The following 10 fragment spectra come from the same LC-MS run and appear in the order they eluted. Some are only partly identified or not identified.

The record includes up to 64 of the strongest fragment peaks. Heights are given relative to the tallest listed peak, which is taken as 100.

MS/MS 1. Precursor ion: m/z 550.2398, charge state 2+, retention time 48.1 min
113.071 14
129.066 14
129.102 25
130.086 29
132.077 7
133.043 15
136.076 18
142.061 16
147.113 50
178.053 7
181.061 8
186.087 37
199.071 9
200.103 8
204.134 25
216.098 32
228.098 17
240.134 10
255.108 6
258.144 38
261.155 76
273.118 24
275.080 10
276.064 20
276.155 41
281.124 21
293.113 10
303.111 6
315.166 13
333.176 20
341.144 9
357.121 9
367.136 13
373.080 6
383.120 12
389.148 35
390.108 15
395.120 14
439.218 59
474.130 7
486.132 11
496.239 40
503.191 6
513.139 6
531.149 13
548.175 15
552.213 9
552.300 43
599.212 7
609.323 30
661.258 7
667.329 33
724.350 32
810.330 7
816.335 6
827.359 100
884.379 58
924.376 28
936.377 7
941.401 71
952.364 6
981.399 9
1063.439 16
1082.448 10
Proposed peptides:
1. (+57.02)-TNC(+57.02)DLYEK, 0.75
Observed mass: 1098.465 Da
Assignments: 129.102 is y1-H2O | 130.086 is y1-NH3 | 133.043 is immonium C(cam) | 136.076 is immonium Y | 147.113 is y1 | 255.108 is b2-H2O | 258.144 is y2-H2O | 273.118 is b2 | 275.080 is internal NC(+57.02) | 276.064 is internal C(+57.02)D | 276.155 is y2 | 293.113 is internal YE | 389.148 is internal C(+57.02)DL | 390.108 is internal NC(+57.02)D | 439.218 is y3 | 503.191 is internal NC(+57.02)DL | 531.149 is b4-NH3 | 548.175 is b4 | 552.213 is internal C(+57.02)DLY | 552.300 is y4 | 661.258 is b5 | 667.329 is y5 | 810.330 is y6-NH3 | 827.359 is y6 | 924.376 is y7-NH3 | 941.401 is y7

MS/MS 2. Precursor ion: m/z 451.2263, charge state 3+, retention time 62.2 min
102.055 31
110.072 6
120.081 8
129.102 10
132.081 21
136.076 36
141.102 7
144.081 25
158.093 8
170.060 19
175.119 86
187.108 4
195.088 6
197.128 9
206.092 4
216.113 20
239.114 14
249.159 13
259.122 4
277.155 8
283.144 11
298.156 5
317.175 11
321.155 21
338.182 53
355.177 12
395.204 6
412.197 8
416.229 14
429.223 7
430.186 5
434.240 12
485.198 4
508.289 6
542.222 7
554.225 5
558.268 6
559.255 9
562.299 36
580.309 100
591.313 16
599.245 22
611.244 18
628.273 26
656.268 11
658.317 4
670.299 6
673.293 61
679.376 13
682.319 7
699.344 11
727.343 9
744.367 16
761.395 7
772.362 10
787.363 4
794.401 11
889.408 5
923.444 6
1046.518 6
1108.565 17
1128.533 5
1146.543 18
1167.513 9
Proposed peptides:
1. KWNEDVELYR, 0.75
Observed mass: 1350.657 Da
Assignments: 102.055 is immonium E | 136.076 is immonium Y | 158.093 is b2^2 | 175.119 is y1 | 249.159 is internal LY-CO | 277.155 is internal LY | 298.156 is b2-NH3 | 321.155 is y2-NH3 | 338.182 is y2 | 412.197 is b3-NH3 | 429.223 is b3 | 434.240 is y3-NH3 | 558.268 is b4 | 562.299 is y4-H2O | 580.309 is y4 | 656.268 is b5-NH3 | 673.293 is b5 | 679.376 is y5 | 744.367 is a6 | 772.362 is b6 | 794.401 is y6 | 923.444 is y7

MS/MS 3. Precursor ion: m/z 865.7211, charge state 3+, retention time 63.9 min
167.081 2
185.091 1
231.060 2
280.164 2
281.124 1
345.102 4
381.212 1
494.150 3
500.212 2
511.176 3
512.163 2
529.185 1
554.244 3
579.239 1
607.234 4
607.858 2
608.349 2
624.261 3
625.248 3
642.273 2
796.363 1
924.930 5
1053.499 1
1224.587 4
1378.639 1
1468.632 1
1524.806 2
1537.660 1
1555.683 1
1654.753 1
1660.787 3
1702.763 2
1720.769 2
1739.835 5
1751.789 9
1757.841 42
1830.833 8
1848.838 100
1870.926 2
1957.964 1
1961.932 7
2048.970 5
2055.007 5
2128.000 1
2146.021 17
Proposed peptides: unassigned
Observed mass: 2594.141 Da

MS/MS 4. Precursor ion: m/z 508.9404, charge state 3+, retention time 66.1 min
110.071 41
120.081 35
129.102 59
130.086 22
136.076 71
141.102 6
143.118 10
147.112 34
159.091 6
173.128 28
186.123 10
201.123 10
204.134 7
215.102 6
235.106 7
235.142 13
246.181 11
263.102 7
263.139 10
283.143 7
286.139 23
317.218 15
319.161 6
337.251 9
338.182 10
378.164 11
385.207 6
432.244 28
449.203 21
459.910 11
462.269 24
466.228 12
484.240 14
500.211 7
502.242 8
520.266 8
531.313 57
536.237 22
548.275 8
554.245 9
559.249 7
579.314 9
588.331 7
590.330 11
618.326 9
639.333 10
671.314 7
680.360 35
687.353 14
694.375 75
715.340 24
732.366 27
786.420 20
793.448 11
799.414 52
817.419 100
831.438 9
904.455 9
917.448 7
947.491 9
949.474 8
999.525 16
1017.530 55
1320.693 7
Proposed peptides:
1. (+57.02)-VKDFANVYVDAVK, 0.35
2. VKD(+57.02)FANVYVDAVK, 0.15
3. VK(+57.02)DFANVYVDAVK, 0.15
Observed mass: 1523.799 Da
Assignments under the best match: 120.081 is immonium F | 129.102 is a1 | 130.086 is y1-NH3 | 136.076 is immonium Y | 147.112 is y1 | 246.181 is y2 | 286.139 is internal VDA | 317.218 is y3 | 378.164 is internal YVD | 385.207 is internal VDAV | 432.244 is y4 | 449.203 is internal YVDA | 531.313 is y5 | 590.330 is a5 | 618.326 is b5 | 694.375 is y6 | 715.340 is b6-NH3 | 732.366 is b6 | 793.448 is y7 | 831.438 is b7

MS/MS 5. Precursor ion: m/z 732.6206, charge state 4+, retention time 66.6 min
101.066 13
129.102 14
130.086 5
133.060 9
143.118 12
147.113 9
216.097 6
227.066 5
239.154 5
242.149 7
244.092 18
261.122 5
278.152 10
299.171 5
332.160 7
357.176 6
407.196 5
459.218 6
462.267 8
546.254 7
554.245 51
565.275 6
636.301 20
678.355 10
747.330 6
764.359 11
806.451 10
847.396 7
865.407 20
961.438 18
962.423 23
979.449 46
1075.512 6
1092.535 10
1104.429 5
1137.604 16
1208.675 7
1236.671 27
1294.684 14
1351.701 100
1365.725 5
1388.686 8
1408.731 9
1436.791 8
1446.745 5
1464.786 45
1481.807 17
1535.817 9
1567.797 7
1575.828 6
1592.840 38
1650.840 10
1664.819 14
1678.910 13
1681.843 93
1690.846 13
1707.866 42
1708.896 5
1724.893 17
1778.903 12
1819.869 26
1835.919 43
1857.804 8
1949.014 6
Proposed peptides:
1. (+57.02)-LQEHLKPYAVDLQDQINTQTQEMK, 0.70
Observed mass: 2926.453 Da
Assignments: 129.102 is y1-H2O | 130.086 is y1-NH3 | 143.118 is a1 | 147.113 is y1 | 216.097 is internal NT | 242.149 is internal LQ | 244.092 is internal QD | 261.122 is internal PY | 278.152 is y2 | 299.171 is b2 | 332.160 is internal PYA | 357.176 is internal DLQ | 407.196 is y3 | 459.218 is internal TQTQ | 546.254 is internal PYAVD | 565.275 is b4 | 636.301 is y5 | 678.355 is b5 | 747.330 is y6-NH3 | 764.359 is y6 | 806.451 is b6 | 847.396 is y7-H2O | 865.407 is y7 | 961.438 is y8-H2O | 962.423 is y8-NH3 | 979.449 is y8 | 1075.512 is y9-NH3 | 1092.535 is y9 | 1137.604 is b9 | 1208.675 is a10 | 1236.671 is b10 | 1351.701 is b11 | 1436.791 is a12 | 1464.786 is b12 | 1592.840 is b13 | 1690.846 is b14-NH3 | 1707.866 is b14 | 1835.919 is b15 | 1949.014 is b16

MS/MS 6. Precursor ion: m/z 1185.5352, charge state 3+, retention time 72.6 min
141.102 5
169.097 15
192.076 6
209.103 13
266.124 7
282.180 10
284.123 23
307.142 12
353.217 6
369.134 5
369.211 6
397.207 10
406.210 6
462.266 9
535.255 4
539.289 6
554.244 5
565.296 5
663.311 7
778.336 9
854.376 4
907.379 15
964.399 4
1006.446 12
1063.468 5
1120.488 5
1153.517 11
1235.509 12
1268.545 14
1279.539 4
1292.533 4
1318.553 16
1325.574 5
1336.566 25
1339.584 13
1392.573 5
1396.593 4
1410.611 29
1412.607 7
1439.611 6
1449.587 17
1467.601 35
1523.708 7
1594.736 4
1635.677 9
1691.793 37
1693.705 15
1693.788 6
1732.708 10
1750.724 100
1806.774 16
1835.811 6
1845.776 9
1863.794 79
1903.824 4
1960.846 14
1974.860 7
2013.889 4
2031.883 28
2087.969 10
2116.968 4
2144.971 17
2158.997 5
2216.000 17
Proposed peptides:
1. AHC(+57.02)LSE(+57.02)VEHDTMPADLPAIAADFVEDQEVC(+57.02)K, 0.45
2. AHC(+57.02)LSEVEH(+57.02)DTMPADLPAIAADFVEDQEVC(+57.02)K, 0.10
3. (+57.02)-AHC(+57.02)LSEVEHDTMPADLPAIAADFVEDQEVC(+57.02)K, 0.05
4. AHC(+57.02)LSEVEHD(+57.02)TMPADLPAIAADFVEDQEVC(+57.02)K, 0.05
Observed mass: 3553.584 Da
Assignments under the best match: 141.102 is internal PA-CO | 169.097 is internal PA | 209.103 is b2 | 282.180 is internal LPA | 284.123 is internal PAD | 307.142 is y2 | 353.217 is internal PAIA | 369.134 is b3 | 397.207 is internal PADL | 406.210 is y3 | 535.255 is y4 | 565.296 is internal PADLPA | 663.311 is y5 | 778.336 is y6 | 854.376 is b7 | 907.379 is y7 | 1006.446 is y8 | 1120.488 is b9 | 1153.517 is y9 | 1235.509 is b10 | 1268.545 is y10 | 1318.553 is b11-H2O | 1336.566 is b11 | 1339.584 is y11 | 1410.611 is y12 | 1449.587 is b12-H2O | 1467.601 is b12 | 1523.708 is y13 | 1594.736 is y14 | 1635.677 is b14 | 1691.793 is y15 | 1732.708 is b15-H2O | 1750.724 is b15 | 1835.811 is a16 | 1845.776 is b16-H2O | 1863.794 is b16 | 1960.846 is b17 | 2013.889 is b18-H2O | 2031.883 is b18 | 2087.969 is y19 | 2116.968 is a19 | 2144.971 is b19 | 2216.000 is b20

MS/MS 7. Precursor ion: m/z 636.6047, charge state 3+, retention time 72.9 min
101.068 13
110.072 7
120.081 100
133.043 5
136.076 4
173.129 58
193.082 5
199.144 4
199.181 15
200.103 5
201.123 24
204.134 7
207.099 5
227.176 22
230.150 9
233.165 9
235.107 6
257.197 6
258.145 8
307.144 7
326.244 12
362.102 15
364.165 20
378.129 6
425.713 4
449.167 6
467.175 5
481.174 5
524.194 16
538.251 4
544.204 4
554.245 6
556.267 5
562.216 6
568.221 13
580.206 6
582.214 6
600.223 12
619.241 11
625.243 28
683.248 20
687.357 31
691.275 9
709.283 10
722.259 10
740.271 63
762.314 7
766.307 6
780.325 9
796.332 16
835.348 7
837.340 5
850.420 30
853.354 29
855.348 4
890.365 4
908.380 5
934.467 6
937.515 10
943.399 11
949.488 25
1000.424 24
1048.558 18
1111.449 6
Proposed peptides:
1. TVMDDFAQFLDTC(+57.02)C(+57.02)K(+57.02), 0.65
2. TVMDDFAQFLD(+57.02)TC(+57.02)C(+57.02)K, 0.05
Observed mass: 1906.792 Da
Assignments under the best match: 120.081 is immonium F | 133.043 is immonium C(cam) | 173.129 is a2 | 200.103 is internal AQ | 201.123 is b2 | 204.134 is y1 | 362.102 is internal MDD | 364.165 is y2 | 378.129 is internal DDF | 449.167 is internal DDFA | 524.194 is y3 | 544.204 is b5-H2O | 562.216 is b5 | 625.243 is y4 | 691.275 is b6-H2O | 709.283 is b6 | 722.259 is y5-H2O | 740.271 is y5 | 762.314 is b7-H2O | 780.325 is b7 | 835.348 is y6-H2O | 853.354 is y6 | 890.365 is b8-H2O | 908.380 is b8 | 1000.424 is y7 | 1111.449 is y8-NH3

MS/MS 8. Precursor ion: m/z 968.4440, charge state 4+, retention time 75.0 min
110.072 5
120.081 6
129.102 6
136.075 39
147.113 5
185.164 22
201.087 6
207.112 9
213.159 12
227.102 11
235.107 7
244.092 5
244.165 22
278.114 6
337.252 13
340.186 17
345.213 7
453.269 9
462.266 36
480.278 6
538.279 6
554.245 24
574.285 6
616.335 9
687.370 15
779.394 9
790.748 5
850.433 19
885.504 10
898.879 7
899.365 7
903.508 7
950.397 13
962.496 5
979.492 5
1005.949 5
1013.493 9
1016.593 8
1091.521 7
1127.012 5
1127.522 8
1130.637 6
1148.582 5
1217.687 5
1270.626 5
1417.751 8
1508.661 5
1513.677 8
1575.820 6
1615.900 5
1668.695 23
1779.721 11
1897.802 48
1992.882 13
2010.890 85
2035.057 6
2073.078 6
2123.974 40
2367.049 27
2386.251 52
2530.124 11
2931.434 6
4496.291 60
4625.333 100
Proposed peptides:
1. YAPELLYYAEQYNEILTQC(+57.02)C(+57.02)AEADKESC(+57.02)LTPK, 0.99
Modifications: carbamidomethylation on C19, carbamidomethylation on C20 and carbamidomethylation on C28
Matched intensity: 52%
Cleavages seen: 18 of 31
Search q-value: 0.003
Observed mass: 3869.747 Da
Specificity: one end was not made by the enzyme
Stretches of unproven order: Y1-A2, P3-L5, A9-Q11, C20-D24, K25-L29
Assignments: 129.102 is y1-H2O | 136.075 is immonium Y | 147.113 is y1 | 201.087 is internal AE | 207.112 is a2 | 227.102 is internal PE | 235.107 is b2 | 244.092 is internal NE | 244.165 is y2 | 278.114 is internal YN | 340.186 is internal PEL | 345.213 is y3 | 453.269 is internal PELL | 574.285 is b5 | 616.335 is internal PELLY | 687.370 is b6 | 779.394 is internal PELLYY | 850.433 is b7 | 898.879 is y15^2 | 962.496 is y8 | 1005.949 is y17^2 | 1013.493 is b8 | 1127.012 is y19^2 | 1127.522 is y19^2 13C | 1508.661 is y13 | 1668.695 is y14 | 1779.721 is y15-NH3 | 1897.802 is y16 | 1992.882 is y17-H2O | 2010.890 is y17 | 2123.974 is y18 | 2367.049 is y20 | 2530.124 is y21

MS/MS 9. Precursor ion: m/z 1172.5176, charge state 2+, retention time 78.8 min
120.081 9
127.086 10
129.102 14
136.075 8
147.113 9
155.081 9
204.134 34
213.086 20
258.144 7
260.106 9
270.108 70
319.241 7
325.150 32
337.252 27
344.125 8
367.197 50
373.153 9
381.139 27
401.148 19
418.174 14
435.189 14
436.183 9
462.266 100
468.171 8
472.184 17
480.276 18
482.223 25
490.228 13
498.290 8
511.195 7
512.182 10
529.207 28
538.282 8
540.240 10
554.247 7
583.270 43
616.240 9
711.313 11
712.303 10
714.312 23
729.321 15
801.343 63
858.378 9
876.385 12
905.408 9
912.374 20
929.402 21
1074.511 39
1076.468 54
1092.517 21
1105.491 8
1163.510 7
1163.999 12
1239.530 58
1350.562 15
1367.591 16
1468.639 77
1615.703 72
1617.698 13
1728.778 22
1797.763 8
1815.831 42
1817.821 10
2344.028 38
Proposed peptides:
1. GPDMQSLFTQYFQSMTDYGK, 0.99
Modifications: none
Matched intensity: 72%
Cleavages seen: 18 of 19
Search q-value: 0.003
Observed mass: 2343.021 Da
Specificity: one end was not made by the enzyme
Stretches of unproven order: G1-P2
Assignments: 120.081 is immonium F | 127.086 is a2 | 129.102 is y1-H2O | 136.075 is immonium Y | 147.113 is y1 | 155.081 is b2 | 204.134 is y2 | 213.086 is internal PD | 260.106 is internal MQ | 270.108 is b3 | 344.125 is internal PDM | 367.197 is y3 | 373.153 is a4 | 401.148 is b4 | 472.184 is internal PDMQ | 482.223 is y4 | 511.195 is b5-H2O | 512.182 is b5-NH3 | 529.207 is b5 | 540.240 is internal FTQY | 583.270 is y5 | 616.240 is b6 | 711.313 is b7-H2O | 712.303 is b7-NH3 | 714.312 is y6 | 729.321 is b7 | 801.343 is y7 | 858.378 is b8-H2O | 876.385 is b8 | 912.374 is y8-NH3 | 929.402 is y8 | 1076.468 is y9 | 1105.491 is b10 | 1163.510 is p-H2O^2 | 1163.999 is p-NH3^2 | 1239.530 is y10 | 1350.562 is y11-NH3 | 1367.591 is y11 | 1468.639 is y12 | 1615.703 is y13 | 1728.778 is y14 | 1815.831 is y15 | 2344.028 is p

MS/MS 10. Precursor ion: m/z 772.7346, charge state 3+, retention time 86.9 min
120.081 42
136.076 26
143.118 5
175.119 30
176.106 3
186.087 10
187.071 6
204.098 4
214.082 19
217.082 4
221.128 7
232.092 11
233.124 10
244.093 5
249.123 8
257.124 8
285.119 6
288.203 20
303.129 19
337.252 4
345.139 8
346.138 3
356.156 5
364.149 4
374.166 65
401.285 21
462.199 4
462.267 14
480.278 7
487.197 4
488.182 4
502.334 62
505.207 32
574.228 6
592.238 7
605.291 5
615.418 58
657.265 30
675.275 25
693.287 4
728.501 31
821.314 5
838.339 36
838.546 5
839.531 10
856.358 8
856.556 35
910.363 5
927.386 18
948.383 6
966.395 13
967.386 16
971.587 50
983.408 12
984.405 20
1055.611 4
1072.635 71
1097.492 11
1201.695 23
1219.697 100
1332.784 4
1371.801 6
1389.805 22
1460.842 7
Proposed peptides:
1. (+57.02)-SSAAMSTYAGIFTDQLLTLLR, 0.55
Observed mass: 2315.182 Da
Assignments: 120.081 is immonium F | 136.076 is immonium Y | 175.119 is y1 | 204.098 is a2 | 214.082 is b2-H2O | 217.082 is internal TD | 221.128 is internal FT-CO | 232.092 is b2 | 244.093 is internal DQ | 249.123 is internal FT | 285.119 is b3-H2O | 288.203 is y2 | 303.129 is b3 | 345.139 is internal TDQ | 346.138 is internal FTD-H2O | 356.156 is b4-H2O | 364.149 is internal FTD | 374.166 is b4 | 401.285 is y3 | 487.197 is b5-H2O | 502.334 is y4 | 505.207 is b5 | 574.228 is b6-H2O | 592.238 is b6 | 615.418 is y5 | 675.275 is b7-H2O | 693.287 is b7 | 728.501 is y6 | 838.339 is b8-H2O | 838.546 is y7-H2O | 839.531 is y7-NH3 | 856.556 is y7 | 927.386 is b9 | 966.395 is b10-H2O | 971.587 is y8 | 984.405 is b10 | 1055.611 is y9-NH3 | 1072.635 is y9 | 1097.492 is b11 | 1201.695 is y10-H2O | 1219.697 is y10 | 1332.784 is y11 | 1371.801 is y12-H2O | 1389.805 is y12 | 1460.842 is y13

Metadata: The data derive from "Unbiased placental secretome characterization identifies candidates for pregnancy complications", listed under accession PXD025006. Origin (species): Mus musculus. Cleaved with trypsin. The peptides were measured on Q Exactive.